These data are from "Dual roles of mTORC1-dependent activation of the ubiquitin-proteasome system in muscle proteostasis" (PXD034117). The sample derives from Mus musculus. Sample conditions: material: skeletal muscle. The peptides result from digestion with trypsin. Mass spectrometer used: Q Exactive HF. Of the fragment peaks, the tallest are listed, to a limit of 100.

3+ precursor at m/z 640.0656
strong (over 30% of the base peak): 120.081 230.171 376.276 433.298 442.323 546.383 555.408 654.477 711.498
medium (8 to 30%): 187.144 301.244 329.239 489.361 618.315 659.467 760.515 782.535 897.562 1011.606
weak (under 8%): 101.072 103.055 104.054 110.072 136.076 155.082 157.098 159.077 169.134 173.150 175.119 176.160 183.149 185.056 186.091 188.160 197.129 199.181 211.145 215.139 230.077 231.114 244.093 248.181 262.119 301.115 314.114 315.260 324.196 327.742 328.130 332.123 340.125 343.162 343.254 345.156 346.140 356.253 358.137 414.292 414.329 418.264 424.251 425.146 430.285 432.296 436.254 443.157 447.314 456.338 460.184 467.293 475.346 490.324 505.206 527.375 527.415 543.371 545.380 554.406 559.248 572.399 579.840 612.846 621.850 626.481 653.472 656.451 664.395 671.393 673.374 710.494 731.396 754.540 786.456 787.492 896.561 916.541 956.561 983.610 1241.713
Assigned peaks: 376.276 (y1) | 433.298 (y2) | 546.383 (y3) | 659.467 (y4) | 760.515 (y5) | 329.239 (b1) | 442.323 (b2) | 555.408 (b3) | 654.477 (b4) | 711.498 (b5) | 782.535 (b6) | 897.562 (b7) | 1011.606 (b8) | 1241.713 (b10-H2O) | 301.244 (a1) | 414.329 (a2) | 527.415 (a3) | 626.481 (a4) | 754.540 (a6) | 983.610 (a8) | 157.098 (internal-VG) | 187.144 (internal-TL-CO) | 197.129 (internal-TL-H2O) | 215.139 (internal-TL) | 230.077 (internal-DN) | 244.093 (internal-GAD) | 262.119 (internal-NF) | 301.115 (internal-ADN) | 343.162 (internal-VGAD) | 358.137 (internal-GADN) | 120.081 (immonium F) | 230.171 (intact tag)
Proposed sequence: [+229.1629]-VLLVGADNFTLLGK[+229.1629]
Conf.: 99%
Precursor error: +2.3 ppm; Matched intensity: 77%; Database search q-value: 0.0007; Taxon: Mus musculus; Residues whose order the peaks leave open: none